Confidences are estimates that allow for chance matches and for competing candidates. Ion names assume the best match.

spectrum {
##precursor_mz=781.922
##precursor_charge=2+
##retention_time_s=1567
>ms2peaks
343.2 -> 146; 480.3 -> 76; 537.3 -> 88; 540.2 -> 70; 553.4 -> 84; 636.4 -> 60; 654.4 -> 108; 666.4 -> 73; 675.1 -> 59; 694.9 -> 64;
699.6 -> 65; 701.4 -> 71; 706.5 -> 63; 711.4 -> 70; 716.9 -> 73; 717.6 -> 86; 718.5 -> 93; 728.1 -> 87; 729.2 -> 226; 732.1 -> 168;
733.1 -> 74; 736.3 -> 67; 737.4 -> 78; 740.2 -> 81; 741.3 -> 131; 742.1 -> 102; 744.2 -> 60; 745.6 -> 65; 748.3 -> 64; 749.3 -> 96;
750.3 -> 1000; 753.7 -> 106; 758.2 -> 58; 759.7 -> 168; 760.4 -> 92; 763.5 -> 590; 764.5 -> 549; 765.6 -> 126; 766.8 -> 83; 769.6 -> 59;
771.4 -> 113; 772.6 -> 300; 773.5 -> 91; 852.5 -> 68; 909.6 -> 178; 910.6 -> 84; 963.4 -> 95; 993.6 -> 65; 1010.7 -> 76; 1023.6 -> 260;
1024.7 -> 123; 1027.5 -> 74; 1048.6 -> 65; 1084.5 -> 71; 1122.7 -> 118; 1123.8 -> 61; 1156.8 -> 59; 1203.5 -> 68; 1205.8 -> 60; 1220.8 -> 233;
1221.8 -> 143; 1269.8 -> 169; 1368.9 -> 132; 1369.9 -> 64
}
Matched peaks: 343.2: y3; 553.4: y5; 852.5: y8; 909.6: y9; 1023.6: y10; 1122.7: y11; 1269.8: y12; 1368.9: y13; 753.7: y14^2; 540.2: b5; 711.4: b7; 1010.7: b10; 1220.8: b12; 636.4: b6-18; 993.6: b10-17; 654.4: b6 or y6; 910.6: y9 iso1; 1024.7: y10 iso1; 1123.8: y11 iso1; 1221.8: b12 iso1; 1369.9: y13 iso1
Match: GHVM[+15.9949]VNGPTTPIPVK - 0.99
Formula: C69H115N19O20S | Share of listed intensity explained: 29% | Backbone bonds with an ion: 9 of 14 | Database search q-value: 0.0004 | Source protein: Pyruvate carboxylase, mitochondrial (PC, P11498) | Position in protein: 505-519 | Protein's organism: Homo sapiens | Measured neutral mass: 1561.829 Da | Specificity: one end was not made by the enzyme

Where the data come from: Source species: Homo sapiens. The study maps proteins bound to the long non-coding RNA TUG1 in HEK293T cells by CRISPR-guided proximity biotinylation (CARPID) followed by quantitative mass spectrometry, under normal conditions and after camptothecin treatment. MALAT1-targeted CARPID serves as a specificity comparison. CARPID: dCasRx-guided biotin ligase labelling of lncRNA-proximal proteins in HEK293T cells, streptavidin enrichment of biotinylated proteins, digestion and quantitative LC-MS/MS. The sample: strain: HEK293T; material: cells; treatment: bait: MALAT1-targeting guide RNA; method: CARPID proximity labelling, LC-MS/MS. Enzyme used for proteolysis: trypsin. MS2 resolution: low (0.5 m/z tolerance).